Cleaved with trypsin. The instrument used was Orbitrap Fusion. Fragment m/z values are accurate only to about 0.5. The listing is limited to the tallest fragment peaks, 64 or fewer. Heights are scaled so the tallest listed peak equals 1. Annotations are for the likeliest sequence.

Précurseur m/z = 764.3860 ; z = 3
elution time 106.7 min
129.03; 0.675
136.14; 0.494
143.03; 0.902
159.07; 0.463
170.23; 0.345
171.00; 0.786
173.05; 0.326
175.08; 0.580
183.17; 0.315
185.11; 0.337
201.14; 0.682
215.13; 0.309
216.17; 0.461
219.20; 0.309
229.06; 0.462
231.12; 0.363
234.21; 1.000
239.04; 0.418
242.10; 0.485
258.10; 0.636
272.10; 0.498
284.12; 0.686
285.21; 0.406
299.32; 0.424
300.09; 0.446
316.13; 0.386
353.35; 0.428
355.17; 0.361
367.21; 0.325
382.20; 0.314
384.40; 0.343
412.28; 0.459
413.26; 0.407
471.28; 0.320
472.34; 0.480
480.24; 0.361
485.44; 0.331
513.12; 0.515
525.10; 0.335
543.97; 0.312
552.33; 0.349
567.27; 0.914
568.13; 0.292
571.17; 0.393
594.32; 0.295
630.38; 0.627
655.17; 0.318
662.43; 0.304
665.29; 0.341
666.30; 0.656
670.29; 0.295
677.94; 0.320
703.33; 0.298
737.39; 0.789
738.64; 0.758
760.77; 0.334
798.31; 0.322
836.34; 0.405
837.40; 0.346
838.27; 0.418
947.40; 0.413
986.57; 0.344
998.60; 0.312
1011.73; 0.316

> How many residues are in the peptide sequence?
It contains 24 residues.

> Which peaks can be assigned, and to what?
{"y2": 234.21, "y4": 480.24, "y5": 567.27, "y6": 666.30, "y7": 737.39, "y8": 836.34, "b4": 355.17, "b5": 412.28, "b3 or y5++": 284.12, "y5 isotope": 568.13}

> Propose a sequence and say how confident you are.
GLIAGLEAAAETGATEVAVSMDSK
Confidence: very high

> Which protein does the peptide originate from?
Phosphoglycerate mutase (MSMEG_4305, A0R094), residues 52 to 75.